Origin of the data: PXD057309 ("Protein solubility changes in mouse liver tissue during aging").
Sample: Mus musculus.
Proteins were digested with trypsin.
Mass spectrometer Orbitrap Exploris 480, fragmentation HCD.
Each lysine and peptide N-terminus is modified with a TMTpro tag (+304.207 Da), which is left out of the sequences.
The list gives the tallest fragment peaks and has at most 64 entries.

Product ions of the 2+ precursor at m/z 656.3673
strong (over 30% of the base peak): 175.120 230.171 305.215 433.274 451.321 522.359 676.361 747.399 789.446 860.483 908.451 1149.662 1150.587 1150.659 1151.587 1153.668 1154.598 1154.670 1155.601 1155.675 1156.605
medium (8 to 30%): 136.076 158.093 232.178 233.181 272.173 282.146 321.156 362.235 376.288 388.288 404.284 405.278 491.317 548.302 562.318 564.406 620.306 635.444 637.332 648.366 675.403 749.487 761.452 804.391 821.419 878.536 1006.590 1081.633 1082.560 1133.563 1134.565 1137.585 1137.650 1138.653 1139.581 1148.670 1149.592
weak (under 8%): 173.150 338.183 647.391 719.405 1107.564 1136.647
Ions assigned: y1 175.120; y2 338.183; y5 637.332; y7 821.419; y8 908.451; b1 404.284; b2 491.317; b4 675.403; y1-NH3 158.093; y2-NH3 321.156; y5-NH3 620.306; y7-NH3 804.391; a1 376.288; Y immonium 136.076; cleaved tag 305.215
Leading candidate: VSPSPTTYR
Probability correct: 0.90
Other possibilities: none close
Mods: only the fixed ones; Molecular formula: C52[13C]7H95N13[15N]2O18; Calculated mass: 1310.7155 Da; Residues the ladder does not order: P3-S4, P5-T7
Another precursor seems to contribute: GGEQAIK/2 at m/z 655.90, with y1 451.321; b3 548.302; y2 564.406; y3 635.444; b4 676.361; b5 747.399; b6 860.483